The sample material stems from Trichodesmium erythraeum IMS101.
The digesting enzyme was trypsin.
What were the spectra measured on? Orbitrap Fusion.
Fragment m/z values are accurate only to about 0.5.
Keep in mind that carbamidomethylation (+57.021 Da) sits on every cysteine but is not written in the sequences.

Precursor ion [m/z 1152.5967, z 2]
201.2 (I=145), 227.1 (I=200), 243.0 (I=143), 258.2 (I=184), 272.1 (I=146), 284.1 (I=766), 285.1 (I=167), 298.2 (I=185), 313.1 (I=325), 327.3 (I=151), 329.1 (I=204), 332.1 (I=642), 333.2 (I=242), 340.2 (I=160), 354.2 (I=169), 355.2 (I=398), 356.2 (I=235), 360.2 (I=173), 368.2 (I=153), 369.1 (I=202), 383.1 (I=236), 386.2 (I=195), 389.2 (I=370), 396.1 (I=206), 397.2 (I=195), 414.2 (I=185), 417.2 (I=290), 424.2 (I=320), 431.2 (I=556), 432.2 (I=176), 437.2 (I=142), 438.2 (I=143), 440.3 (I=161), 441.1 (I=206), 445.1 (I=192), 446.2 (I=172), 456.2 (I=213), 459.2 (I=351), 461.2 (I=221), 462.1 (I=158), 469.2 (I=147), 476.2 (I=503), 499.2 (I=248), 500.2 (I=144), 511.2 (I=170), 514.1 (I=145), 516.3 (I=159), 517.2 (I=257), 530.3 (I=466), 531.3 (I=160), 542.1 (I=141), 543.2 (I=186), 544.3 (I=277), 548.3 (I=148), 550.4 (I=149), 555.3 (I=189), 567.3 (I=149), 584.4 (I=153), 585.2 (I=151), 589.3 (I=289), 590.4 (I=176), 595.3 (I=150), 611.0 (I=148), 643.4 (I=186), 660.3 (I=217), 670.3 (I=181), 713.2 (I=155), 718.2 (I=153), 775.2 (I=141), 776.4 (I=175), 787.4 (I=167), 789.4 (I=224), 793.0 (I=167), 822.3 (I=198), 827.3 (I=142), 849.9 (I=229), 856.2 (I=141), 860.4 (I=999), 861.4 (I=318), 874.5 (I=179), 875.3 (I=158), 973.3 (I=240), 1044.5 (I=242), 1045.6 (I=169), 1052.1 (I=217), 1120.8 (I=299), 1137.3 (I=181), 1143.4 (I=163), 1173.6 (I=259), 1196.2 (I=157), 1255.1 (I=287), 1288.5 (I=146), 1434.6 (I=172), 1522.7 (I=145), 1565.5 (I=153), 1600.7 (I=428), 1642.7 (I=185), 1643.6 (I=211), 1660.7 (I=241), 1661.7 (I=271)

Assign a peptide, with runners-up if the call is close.
LGILASGNGSNFEAIAEAISNQK - 99%

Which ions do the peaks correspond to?
860.4,y8+
284.1,b3+
476.2,y4+
389.2,y3+
459.2,y4-NH3+
861.4,y8+ iso1
589.3,y5+
1173.6,y11+
1044.5,y10+
789.4,y7+
660.3,y6+
397.2,b4+
555.3,b6+
643.4,y6-NH3+
258.2,y2-NH3+
1434.6,y13+
1045.6,y10+ iso1
1143.4,parent-H2O++
440.3,a5+
584.4,a7+

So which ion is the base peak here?
The ion observed at m/z 860.4 is y8+. It represents the last 8 residues (AEAISNQK), charge 1+.

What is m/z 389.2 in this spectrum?
The m/z 389.2 peak is y3+, meaning the last 3 residues (NQK), charge 1+.

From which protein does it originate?
Phosphoribosylglycinamide formyltransferase (purN, Q10VW9), residues 50 to 72.

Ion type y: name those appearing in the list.
y3, y4, y5, y6, y7, y8, y10, y11 and y13.